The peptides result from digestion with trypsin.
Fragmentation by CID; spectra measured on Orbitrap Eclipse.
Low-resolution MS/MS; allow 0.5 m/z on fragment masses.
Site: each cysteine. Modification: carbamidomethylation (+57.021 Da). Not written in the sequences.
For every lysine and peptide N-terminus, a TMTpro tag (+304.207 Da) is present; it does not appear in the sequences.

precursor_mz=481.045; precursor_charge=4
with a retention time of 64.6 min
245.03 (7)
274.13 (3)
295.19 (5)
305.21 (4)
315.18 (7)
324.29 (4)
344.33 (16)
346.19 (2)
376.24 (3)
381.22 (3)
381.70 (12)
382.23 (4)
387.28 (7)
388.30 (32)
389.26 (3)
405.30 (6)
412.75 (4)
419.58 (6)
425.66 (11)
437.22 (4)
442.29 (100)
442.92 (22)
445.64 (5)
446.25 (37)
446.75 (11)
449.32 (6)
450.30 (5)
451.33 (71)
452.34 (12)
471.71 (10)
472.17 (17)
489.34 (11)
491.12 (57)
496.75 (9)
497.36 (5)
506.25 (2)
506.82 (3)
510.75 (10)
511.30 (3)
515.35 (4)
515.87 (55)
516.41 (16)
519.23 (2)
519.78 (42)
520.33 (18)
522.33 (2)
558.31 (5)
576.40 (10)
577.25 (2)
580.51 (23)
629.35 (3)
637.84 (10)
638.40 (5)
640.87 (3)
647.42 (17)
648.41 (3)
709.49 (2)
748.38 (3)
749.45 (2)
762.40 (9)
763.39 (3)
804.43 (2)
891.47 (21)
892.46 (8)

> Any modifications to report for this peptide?
No modifications to list.

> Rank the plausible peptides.
ALSADEFKK
Chance of being right: 0.99

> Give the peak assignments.
m/z 324.29: b4++
m/z 376.24: b1
m/z 381.70: b5++
m/z 425.66: y5+++
m/z 442.29: y2++
m/z 446.25: b6++
m/z 451.33: y1
m/z 452.34: y1 M+1
m/z 489.34: b2
m/z 510.75: b7-H2O++
m/z 515.87: y3++
m/z 519.78: b7++
m/z 576.40: b3
m/z 577.25: b3 M+1
m/z 580.51: y4++
m/z 637.84: y5++
m/z 647.42: b4
m/z 648.41: b4 M+1
m/z 762.40: b5
m/z 763.39: b5 M+1
m/z 891.47: b6
m/z 892.46: b6 M+1

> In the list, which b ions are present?
b1, b2, b3, b4, b5, b6 and b7.

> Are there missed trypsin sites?
The chain stayed uncut after K8, which makes 1.

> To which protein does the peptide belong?
Large ribosomal subunit protein uL10 (rplJ, A0A291QDV6), residues 114 to 122.

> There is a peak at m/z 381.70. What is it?
m/z 381.70 corresponds to b5++, i.e. the first 5 residues (ALSAD), charge 2+.